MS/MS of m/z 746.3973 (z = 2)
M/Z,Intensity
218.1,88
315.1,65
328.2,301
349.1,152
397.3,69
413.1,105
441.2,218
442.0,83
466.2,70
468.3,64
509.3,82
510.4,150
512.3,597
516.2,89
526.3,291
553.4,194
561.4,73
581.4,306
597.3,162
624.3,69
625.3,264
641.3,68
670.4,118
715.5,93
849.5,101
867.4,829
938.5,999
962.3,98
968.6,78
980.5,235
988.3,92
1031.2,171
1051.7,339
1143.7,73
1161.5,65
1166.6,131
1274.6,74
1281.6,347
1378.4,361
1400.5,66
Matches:
- LPDDLAELIYMAK (prob. 99%)
Modifications: none | Chemical formula: C68H110N14O21S | Calculated monoisotopic mass: 1490.7691 Da | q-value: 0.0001 | Order taken from the database: L1-P2, E7-I9, A12-K13
Identified fragments: 938.5 -> y8, 867.4 -> y7, 512.3 -> y4, 1281.6 -> y11, 1051.7 -> y9, 526.3 -> a5 or y9^2, 625.3 -> y5 or b6, 980.5 -> b9, 441.2 -> b4, 597.3 -> a6, 349.1 -> y3, 1166.6 -> y10, 413.1 -> a4, 849.5 -> y7-H2O or b8-H2O, 218.1 -> y2, 1274.6 -> b11, 1143.7 -> b10, 641.3 -> y11^2

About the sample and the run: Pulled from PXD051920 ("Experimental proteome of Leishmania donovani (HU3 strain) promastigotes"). The sample was sourced from Leishmania donovani. The sample: strain: HU3; material: promastigote cells; time: mid-logarithmic growth phase; medium: RPMI with 10% fetal bovine serum and hemin. Protease used: trypsin. The spectra were recorded on LTQ Orbitrap Velos. MS2 resolution: low (0.5 m/z tolerance).